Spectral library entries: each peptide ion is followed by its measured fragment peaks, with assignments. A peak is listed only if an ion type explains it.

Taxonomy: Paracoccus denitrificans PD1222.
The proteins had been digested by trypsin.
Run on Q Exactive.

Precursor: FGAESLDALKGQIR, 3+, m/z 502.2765
120.08, 100.0% [immonium F]
129.07, 6.4% [internal GA]
158.09, 1.1% [y1-NH3]
159.08, 5.2% [internal DA-CO]
173.09, 2.2% [internal AE-CO]
173.13, 3.4% [internal SL-CO]
175.12, 9.3% [y1]
177.10, 9.9% [a2]
187.07, 3.7% [internal DA]
201.09, 4.1% [internal AE]
201.12, 5.5% [internal SL]
205.10, 19.6% [b2]
258.11, 4.0% [internal GAE]
276.14, 1.5% [b3]
288.20, 1.3% [y2]
301.19, 1.3% [y5 2+]
450.77, 1.9% [y8 2+]
473.29, 11.2% [y4]
550.83, 9.5% [y10 2+]
601.38, 9.4% [y5]
606.34, 3.5% [y11-H2O 2+]
615.34, 5.1% [y11 2+]
650.86, 4.7% [y12 2+]
670.36, 1.4% [y13-H2O 2+]
679.38, 16.2% [y13 2+]
714.46, 5.8% [y6]
785.50, 6.6% [y7]
900.53, 10.5% [y8]
1013.60, 1.6% [y9]
1014.60, 1.8% [y9 iso1]
1100.64, 3.3% [y10]
Confidence: 99%

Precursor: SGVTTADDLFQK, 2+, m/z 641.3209
101.07, 20.7% [immonium Q]
120.08, 100.0% [immonium F]
129.10, 19.1% [y1-H2O]
130.09, 7.6% [y1-NH3]
145.06, 18.8% [b2]
147.11, 15.1% [y1]
216.13, 5.7% [a3]
244.13, 32.5% [b3]
257.16, 7.8% [y2-H2O]
258.14, 19.9% [y2-NH3]
275.17, 14.4% [y2]
327.17, 5.4% [b4-H2O]
345.18, 12.9% [b4]
422.24, 24.3% [y3]
535.32, 6.6% [y4]
765.37, 16.5% [y6]
836.42, 33.7% [y7]
937.47, 26.4% [y8]
Confidence: 99%